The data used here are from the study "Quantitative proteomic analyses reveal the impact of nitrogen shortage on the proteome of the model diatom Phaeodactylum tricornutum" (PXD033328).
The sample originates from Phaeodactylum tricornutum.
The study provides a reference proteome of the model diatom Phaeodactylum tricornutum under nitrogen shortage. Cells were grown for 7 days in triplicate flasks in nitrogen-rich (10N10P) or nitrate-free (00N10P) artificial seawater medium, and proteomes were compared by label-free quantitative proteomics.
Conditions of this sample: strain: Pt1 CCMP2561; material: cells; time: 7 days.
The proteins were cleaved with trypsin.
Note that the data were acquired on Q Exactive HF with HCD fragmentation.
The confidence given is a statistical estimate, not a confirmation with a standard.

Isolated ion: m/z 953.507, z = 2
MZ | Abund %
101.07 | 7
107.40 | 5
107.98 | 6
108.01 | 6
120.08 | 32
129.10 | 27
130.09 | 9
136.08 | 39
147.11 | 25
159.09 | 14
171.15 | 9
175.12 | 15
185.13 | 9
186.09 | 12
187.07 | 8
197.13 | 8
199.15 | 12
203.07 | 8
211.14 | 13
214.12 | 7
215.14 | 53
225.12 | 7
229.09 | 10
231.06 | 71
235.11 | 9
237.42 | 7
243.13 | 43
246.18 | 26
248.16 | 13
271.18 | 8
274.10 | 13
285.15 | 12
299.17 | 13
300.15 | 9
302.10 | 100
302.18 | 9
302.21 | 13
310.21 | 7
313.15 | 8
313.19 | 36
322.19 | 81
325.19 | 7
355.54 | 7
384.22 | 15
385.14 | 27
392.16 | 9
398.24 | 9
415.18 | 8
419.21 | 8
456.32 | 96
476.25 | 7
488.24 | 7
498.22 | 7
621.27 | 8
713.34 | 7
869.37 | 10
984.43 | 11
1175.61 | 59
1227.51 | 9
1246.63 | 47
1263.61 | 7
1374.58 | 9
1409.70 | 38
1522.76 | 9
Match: VVNALYAPEQLSALDFR (0.99)
Mods: none; Monoisotopic mass: 1904.9996 Da; Matched intensity: 35%; Cleavages seen: 8 of 16; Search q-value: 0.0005; Observed mass: 1904.999 Da
Assigned peaks:
  101.07 Imm-Q
  120.08 Imm-F
  136.08 Imm-Y
  171.15 a2
  175.12 y1
  199.15 b2
  299.17 internal-NAL
  300.15 internal-ALD
  313.19 b3
  322.19 y2
  384.22 b4
  398.24 internal-VNAL
  419.21 y3-H2O
  1175.61 y10
  1246.63 y11
  1409.70 y12
  1522.76 y13